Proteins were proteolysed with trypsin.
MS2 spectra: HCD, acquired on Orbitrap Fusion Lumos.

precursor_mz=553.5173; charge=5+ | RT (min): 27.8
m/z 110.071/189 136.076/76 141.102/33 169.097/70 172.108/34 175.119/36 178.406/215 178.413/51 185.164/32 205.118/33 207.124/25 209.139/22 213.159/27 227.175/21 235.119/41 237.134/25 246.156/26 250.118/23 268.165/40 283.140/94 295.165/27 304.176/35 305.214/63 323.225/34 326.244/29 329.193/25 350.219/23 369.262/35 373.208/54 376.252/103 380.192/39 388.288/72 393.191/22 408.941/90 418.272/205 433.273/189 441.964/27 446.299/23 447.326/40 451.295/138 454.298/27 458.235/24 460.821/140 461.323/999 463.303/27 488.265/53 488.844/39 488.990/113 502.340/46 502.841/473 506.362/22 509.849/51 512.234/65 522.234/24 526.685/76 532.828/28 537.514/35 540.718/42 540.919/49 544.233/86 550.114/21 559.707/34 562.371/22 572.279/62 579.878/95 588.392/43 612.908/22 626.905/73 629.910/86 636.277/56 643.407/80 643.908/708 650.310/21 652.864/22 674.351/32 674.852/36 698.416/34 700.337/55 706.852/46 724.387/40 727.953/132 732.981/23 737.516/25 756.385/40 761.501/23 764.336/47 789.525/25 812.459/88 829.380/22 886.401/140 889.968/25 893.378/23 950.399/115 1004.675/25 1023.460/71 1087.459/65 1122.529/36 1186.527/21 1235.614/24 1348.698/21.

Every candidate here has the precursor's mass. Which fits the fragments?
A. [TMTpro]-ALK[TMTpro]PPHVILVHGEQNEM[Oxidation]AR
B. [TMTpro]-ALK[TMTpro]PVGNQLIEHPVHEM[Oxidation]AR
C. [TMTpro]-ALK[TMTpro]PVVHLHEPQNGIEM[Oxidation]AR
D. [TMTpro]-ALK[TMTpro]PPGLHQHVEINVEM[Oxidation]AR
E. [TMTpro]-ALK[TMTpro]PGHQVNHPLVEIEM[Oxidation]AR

Select A ([TMTpro]-ALK[TMTpro]PPHVILVHGEQNEM[Oxidation]AR). Matched b and y fragment ions: 25 for A, 8 for B, 7 for C, 7 for D and 7 for E.

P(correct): 0.99
Annotation: 175.12 -> y1, 246.16 -> y2, 393.19 -> y3, 522.23 -> y4, 636.28 -> y5, 764.34 -> y6, 893.38 -> y7, 950.40 -> y8, 1087.46 -> y9, 544.23 -> y9(2+), 1186.53 -> y10, 650.31 -> y11(2+), 706.85 -> y12(2+), 756.39 -> y13(2+), 376.25 -> b1, 461.32 -> b3(2+), 509.85 -> b4(2+), 626.91 -> b6(2+), 418.27 -> b6(3+), 451.30 -> b7(3+), 732.98 -> b8(2+), 488.99 -> b8(3+), 789.53 -> b9(2+), 526.69 -> b9(3+), 559.71 -> b10(3+), 329.19 -> y3-CH4SO, 458.24 -> y4-CH4SO, 572.28 -> y5-CH4SO, 700.34 -> y6-CH4SO, 829.38 -> y7-CH4SO, 886.40 -> y8-CH4SO, 1023.46 -> y9-CH4SO, 512.23 -> y9-CH4SO(2+), 1122.53 -> y10-CH4SO, 1235.61 -> y11-CH4SO, 1348.70 -> y12-CH4SO, 674.85 -> y12-CH4SO(2+), 724.39 -> y13-CH4SO(2+), 540.72 -> precursor-CH4SO(5+), 550.11 -> precursor-NH3(5+), 326.24 -> internal VIL, 350.22 -> internal HVI, 463.30 -> internal HVIL, 110.07 -> imm. H, 305.21 -> intact tag, 540.92 -> precursor-CH4SO(5+) isotope